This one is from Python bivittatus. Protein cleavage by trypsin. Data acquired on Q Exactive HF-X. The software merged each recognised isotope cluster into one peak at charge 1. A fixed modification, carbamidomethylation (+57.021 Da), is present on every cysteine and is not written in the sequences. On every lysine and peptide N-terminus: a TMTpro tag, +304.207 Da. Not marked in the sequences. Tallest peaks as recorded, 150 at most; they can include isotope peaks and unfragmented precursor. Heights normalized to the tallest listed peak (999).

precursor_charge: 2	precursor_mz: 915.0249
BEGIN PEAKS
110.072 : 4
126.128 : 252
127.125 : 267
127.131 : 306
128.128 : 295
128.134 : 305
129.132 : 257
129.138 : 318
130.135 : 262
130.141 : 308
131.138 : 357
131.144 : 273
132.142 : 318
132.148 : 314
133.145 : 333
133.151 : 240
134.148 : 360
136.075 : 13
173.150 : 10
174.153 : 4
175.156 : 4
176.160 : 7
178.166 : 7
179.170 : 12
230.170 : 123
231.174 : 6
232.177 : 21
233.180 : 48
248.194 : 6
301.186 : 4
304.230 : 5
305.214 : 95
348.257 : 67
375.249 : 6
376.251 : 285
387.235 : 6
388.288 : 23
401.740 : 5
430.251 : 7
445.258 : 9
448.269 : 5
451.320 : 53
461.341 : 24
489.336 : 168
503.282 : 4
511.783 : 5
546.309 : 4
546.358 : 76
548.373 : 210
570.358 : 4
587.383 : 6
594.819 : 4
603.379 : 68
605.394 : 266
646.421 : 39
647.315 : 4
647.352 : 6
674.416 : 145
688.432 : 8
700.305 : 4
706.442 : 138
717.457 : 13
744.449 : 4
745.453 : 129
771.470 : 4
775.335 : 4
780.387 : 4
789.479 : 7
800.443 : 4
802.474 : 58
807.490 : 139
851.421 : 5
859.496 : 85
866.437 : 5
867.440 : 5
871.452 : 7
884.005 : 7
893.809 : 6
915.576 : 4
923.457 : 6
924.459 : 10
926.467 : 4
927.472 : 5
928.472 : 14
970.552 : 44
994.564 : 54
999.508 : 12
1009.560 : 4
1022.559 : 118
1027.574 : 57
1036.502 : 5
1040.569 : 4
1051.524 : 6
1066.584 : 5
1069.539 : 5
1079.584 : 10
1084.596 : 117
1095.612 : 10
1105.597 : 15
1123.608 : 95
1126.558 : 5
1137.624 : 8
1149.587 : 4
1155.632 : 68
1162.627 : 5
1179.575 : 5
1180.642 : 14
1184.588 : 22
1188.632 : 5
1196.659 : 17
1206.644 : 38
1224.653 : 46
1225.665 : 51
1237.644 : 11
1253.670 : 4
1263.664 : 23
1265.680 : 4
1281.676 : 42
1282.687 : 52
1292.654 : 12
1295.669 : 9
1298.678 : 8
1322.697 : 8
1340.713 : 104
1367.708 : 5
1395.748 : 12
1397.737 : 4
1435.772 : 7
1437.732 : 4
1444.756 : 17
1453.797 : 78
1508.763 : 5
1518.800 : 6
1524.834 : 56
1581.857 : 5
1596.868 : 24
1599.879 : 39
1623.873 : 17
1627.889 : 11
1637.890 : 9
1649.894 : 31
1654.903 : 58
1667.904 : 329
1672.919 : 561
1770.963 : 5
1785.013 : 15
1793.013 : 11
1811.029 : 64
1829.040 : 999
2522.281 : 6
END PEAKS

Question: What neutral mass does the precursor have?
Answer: Using (m/z − 1.00728) × 2, the mass is 1828.035 Da.

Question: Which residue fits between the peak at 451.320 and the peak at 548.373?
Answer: The residue mass of proline (P) is 97.053, which matches the gap of 97.053.

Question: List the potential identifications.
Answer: ALGGAAGGYTTGPK - 99%

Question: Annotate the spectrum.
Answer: y1 at 451.320, y2 at 548.373, y3 at 605.394, y4 at 706.442, y5 at 807.490, y6 at 970.552, y7 at 1027.574, y8 at 1084.596, y9 at 1155.632, y12 at 1340.713, y13 at 1453.797, b1 at 376.251, b2 at 489.336, b3 at 546.358, b4 at 603.379, b5 at 674.416, b6 at 745.453, b7 at 802.474, b8 at 859.496, b9 at 1022.559, b10 at 1123.608, b11 at 1224.653, b12 at 1281.676, y3-H2O at 587.383, y4-H2O at 688.432, y5-H2O at 789.479, y7-H2O at 1009.560, y8-H2O at 1066.584, y9-H2O at 1137.624, y11-H2O at 1265.680, y12-H2O at 1322.697, b10-H2O at 1105.597, b11-H2O at 1206.644, b12-H2O at 1263.664, a1 at 348.257, a2 at 461.341, a5 at 646.421, a6 at 717.457, a9 at 994.564, a10 at 1095.612, a11 at 1196.659, p at 1829.040, immonium Y at 136.075, whole tag at 305.214, reporter at 126.128, reporter at 127.125, reporter at 127.131, reporter at 128.128, reporter at 128.134, reporter at 129.132, reporter at 129.138, reporter at 130.135, reporter at 130.141, reporter at 131.138, reporter at 131.144, reporter at 132.142, reporter at 132.148, reporter at 133.145, reporter at 133.151, reporter at 134.148, b11 M+1 at 1225.665, b12 M+1 at 1282.687

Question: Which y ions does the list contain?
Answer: y1, y2, y3, y4, y5, y6, y7, y8, y9, y12 and y13.